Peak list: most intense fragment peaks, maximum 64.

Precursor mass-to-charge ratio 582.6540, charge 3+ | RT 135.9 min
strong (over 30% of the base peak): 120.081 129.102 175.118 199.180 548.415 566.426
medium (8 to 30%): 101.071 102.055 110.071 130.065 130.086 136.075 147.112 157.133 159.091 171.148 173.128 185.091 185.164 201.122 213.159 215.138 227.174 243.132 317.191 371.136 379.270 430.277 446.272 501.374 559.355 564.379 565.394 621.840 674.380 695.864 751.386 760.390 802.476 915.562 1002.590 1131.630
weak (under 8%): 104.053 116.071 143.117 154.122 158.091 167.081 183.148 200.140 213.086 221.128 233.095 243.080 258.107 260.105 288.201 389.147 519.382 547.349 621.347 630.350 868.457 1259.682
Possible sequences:
1) LLEMQESIKDLSAIR (secure)
PTMs: none
Error: +0.5 ppm
Matched intensity: 37%
Cleavages seen: 12 of 14
Source protein: Centrosomal protein of 128 kDa (CEP128, Q6ZU80)
Residues: 630-644
Species: Homo sapiens
Measured neutral mass: 1744.940 Da
Interpreted peaks: 175.118 = y1 | 288.201 = y2 | 446.272 = y4 | 559.355 = y5 | 674.380 = y6 | 802.476 = y7 | 915.562 = y8 | 1002.590 = y9 | 1131.630 = y10 | 1259.682 = y11 | 630.350 = y11++ | 695.864 = y12++ | 760.390 = y13++ | 227.174 = b2 | 158.091 = y1-NH3 | 621.347 = y11-H2O++ | 621.840 = y11-NH3++ | 751.386 = y13-H2O++ | 199.180 = a2 | 371.136 = int. EMQ-H2O | 389.147 = int. EMQ | 101.071 = Q immonium | 102.055 = E immonium | 104.053 = M immonium

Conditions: Species sampled: Homo sapiens. Experimental condition: material: peripheral blood mononuclear cells; treatment: inflammatory stimulation; extract: nuclear proteins; method: Q Exactive LC-MS/MS. The peptides result from digestion with trypsin. Spectra were acquired by HCD fragmentation.